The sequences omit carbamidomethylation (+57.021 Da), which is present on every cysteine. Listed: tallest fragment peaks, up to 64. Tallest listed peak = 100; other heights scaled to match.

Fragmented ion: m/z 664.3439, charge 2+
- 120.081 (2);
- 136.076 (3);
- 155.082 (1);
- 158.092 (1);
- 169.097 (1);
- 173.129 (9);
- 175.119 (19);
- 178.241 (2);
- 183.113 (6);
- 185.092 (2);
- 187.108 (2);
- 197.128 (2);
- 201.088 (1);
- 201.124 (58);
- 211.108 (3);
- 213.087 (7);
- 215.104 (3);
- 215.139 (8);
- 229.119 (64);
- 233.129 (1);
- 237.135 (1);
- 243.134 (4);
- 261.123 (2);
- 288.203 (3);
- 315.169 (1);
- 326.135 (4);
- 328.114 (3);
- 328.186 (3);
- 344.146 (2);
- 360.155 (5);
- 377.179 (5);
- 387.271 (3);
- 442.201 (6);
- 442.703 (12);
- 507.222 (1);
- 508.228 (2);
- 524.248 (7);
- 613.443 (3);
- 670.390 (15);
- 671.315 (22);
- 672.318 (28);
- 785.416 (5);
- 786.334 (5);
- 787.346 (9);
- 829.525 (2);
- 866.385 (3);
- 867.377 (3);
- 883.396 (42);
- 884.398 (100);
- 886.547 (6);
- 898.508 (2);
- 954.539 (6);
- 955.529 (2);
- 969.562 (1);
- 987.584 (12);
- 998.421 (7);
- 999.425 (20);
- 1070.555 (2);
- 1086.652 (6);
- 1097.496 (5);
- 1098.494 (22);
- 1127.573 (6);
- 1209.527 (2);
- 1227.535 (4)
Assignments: y1-NH3 at 158.09; a2 at 173.13; y1 at 175.12; b2-H2O at 183.11; b2 at 201.12; y2 at 288.20; int DVI at 328.19; y3 at 387.27; y6 at 670.39; y7 at 785.42; y8 at 898.51; y9 at 955.53; y10 at 1070.56; y11 at 1127.57
ID: SLGN(deam)GIDPADVIR (high)
Modifications: deamidation on N4; Formula: C56H94N16O21; Precursor mass error: -3.5 ppm; Explained intensity: 22%; Bond coverage: 9 of 12; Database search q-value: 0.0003; Observed mass: 1326.673 Da; Order taken from the database: S1-L2, P8-D10

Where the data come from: Sample organism: Moorella thermoacetica ATCC 39073. Proteomics of the Moorella thermoacetica-CdS photosynthetic biohybrid system, aiming to clarify electron transport, CO2 fixation and energy production. The sample: strain: ATCC 39073. The digestion used trypsin. Acquired on Orbitrap Fusion Lumos with HCD.